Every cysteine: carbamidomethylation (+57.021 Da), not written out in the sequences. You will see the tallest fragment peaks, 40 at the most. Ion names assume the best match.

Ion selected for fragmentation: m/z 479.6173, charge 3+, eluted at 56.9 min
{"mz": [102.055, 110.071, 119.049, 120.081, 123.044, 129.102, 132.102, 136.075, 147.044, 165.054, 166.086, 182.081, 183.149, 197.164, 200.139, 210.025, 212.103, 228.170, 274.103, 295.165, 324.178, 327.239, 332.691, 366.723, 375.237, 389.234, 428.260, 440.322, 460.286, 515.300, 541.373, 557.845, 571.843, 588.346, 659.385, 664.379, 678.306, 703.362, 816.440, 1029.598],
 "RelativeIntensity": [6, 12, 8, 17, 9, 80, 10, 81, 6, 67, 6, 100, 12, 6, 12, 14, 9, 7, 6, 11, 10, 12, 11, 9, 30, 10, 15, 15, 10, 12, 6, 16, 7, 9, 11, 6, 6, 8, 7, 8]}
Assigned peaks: y1+ (182.08); y2+ (295.17); b2+ (228.17); b3+ (327.24); b4+ (440.32); b5+ (541.37); b10+ (1029.60); b10++ (515.30); b11++ (571.84); int SGE (274.10); E immonium (102.06); Y immonium (136.08)
Possible sequences:
1. KVVITSKSGEILY (99%)
Formula: C66H113N15O20
Calculated mass: 1435.8286 Da
Intensity explained: 39%
Bond coverage: 7 of 12
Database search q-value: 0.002
Order not fixed by the main ion series: K1-V2, S6-E10

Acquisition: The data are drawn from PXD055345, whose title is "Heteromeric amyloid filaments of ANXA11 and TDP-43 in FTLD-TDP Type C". organism=Homo sapiens. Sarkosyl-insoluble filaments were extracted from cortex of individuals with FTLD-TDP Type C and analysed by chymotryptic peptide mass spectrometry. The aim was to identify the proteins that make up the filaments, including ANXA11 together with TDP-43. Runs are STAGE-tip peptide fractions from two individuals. Recorded for this sample: material: prefrontal cortex, sarkosyl-insoluble filament extract; clinical group: FTLD-TDP type C; extract: sarkosyl-insoluble, chymotrypsin digest; fraction: 3. Proteins were digested with chymotrypsin. The measurements used Q Exactive Plus as the mass spectrometer and HCD for fragmentation.